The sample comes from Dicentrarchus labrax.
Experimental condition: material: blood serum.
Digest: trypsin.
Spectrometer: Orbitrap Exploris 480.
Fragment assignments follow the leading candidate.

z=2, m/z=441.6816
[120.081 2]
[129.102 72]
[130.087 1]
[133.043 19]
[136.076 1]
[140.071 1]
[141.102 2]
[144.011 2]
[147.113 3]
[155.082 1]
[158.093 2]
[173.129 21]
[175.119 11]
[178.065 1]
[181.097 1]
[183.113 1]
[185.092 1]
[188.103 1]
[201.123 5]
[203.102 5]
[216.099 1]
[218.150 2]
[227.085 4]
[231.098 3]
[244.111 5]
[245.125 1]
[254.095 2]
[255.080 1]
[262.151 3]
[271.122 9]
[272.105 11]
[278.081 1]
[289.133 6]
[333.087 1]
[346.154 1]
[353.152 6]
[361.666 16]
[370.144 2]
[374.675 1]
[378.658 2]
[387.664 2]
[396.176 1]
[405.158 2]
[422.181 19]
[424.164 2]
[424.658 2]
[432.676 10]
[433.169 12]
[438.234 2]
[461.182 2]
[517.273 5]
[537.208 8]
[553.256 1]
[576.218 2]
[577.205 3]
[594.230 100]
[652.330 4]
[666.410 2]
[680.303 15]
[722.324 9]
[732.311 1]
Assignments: 175.119 y1+, 262.151 y2+, 422.181 y3+, 722.324 y6+, 361.666 y6++, 461.182 b4+, 158.093 y1-NH3+, 245.125 y2-NH3+, 405.158 y3-NH3+, 353.152 y6-NH3++, 133.043 a1+, 432.676 prec-H2O++, 433.169 prec-NH3++
First choice: C[+57.0215]SNVC[+57.0215]SR, 90%
Modifications: carbamidomethylation on C1 and carbamidomethylation on C5
Calculated mass: 881.3484 Da
Error: +0.3 ppm
Share of listed intensity explained: 25%
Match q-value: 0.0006
Source protein: Si:ch211-191a24.4 (si:ch211-191a24.4, A0A8P4KKT0)
Residues: 66-72
Species: Dicentrarchus labrax
Precursor neutral mass: 881.349 Da
Order not fixed by the main ion series: S2-V4